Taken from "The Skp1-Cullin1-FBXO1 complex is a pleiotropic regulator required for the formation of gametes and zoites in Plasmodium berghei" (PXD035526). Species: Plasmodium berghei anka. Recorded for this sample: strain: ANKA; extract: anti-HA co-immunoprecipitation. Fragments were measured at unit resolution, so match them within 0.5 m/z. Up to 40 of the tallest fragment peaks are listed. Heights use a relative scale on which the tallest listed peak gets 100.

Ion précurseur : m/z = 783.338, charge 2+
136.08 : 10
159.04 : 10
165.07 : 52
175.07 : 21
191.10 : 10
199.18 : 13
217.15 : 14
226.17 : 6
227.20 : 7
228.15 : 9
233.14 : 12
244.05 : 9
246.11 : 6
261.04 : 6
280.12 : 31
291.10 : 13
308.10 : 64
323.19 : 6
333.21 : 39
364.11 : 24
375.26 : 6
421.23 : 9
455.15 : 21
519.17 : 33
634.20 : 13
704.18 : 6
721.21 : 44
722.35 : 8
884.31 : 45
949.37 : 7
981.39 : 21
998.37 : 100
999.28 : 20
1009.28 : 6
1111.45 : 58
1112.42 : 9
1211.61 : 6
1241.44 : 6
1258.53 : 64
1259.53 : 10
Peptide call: FC[+57.0215]FINYSDADSAR (99%)
Modified residues: carbamidomethylation on C2
Formula: C68H96N18O23S
Share of listed intensity explained: 75%
Bond coverage: 10 of 12
Observed mass: 1564.661 Da
Order not shown by the fragments: F1-C2, A9-D10
Marked peaks:
ion	m/z
y1	175.07
y2	246.11
y3	333.21
y5	519.17
y6	634.20
y7	721.21
y8	884.31
y9	998.37
y10	1111.45
y11	1258.53
b2	308.10
b3	455.15
y2-H2O	228.15
y7-NH3	704.18
y9-NH3	981.39
y11-NH3	1241.44
a2	280.12
imm Y	136.08
y7 isotope	722.35
y9 isotope	999.28
y10 isotope	1112.42
y11 isotope	1259.53